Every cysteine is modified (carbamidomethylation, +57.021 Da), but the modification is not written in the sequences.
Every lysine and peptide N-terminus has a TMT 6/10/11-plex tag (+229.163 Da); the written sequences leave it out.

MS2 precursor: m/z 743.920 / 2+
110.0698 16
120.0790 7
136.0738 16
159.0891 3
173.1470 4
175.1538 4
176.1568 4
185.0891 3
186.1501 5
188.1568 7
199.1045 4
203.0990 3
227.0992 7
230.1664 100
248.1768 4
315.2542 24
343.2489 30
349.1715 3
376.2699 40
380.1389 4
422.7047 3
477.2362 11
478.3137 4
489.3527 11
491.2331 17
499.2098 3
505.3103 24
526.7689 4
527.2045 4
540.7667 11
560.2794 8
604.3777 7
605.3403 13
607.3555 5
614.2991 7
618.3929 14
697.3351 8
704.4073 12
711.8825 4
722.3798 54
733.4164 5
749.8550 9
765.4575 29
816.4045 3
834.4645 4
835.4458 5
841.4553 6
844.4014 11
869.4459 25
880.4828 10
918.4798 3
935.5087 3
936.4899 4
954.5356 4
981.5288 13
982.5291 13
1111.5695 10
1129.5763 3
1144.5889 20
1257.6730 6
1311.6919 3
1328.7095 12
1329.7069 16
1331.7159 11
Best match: IYTDFIEK
Assignment confidence: 0.99
PTMs: only the fixed ones
Theoretical neutral mass: 1485.8485 Da
Protein match: Regulator of G-protein signaling 2 (Rgs2, O08849)
Organism: Mus musculus
Precursor neutral mass: 1485.825 Da
Assigned peaks: 376.27 -> y1, 505.31 -> y2, 618.39 -> y3, 765.46 -> y4, 880.48 -> y5, 981.53 -> y6, 1144.59 -> y7, 343.25 -> b1, 607.36 -> b3, 722.38 -> b4, 869.45 -> b5, 982.53 -> b6, 1111.57 -> b7, 315.25 -> a1, 478.31 -> a2, 841.46 -> a5, 954.54 -> a6, 380.14 -> internal-YTD, 527.20 -> internal-YTDF, 120.08 -> imm F, 136.07 -> imm Y, 230.17 -> tag ion

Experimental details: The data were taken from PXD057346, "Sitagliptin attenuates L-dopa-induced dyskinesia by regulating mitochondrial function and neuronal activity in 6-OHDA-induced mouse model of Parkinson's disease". Sample: Mus musculus. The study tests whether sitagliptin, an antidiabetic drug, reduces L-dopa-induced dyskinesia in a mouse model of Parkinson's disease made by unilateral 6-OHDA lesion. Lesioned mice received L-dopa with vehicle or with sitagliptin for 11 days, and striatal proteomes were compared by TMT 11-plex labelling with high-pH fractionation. Experimental condition: run type: fraction series; material: striatum; mixed conditions: vehicle + L-dopa and sitagliptin + L-dopa; fraction: fraction 05. The protein sample was treated with trypsin for digestion. Note that the data were acquired on Orbitrap Exploris 240 with HCD fragmentation.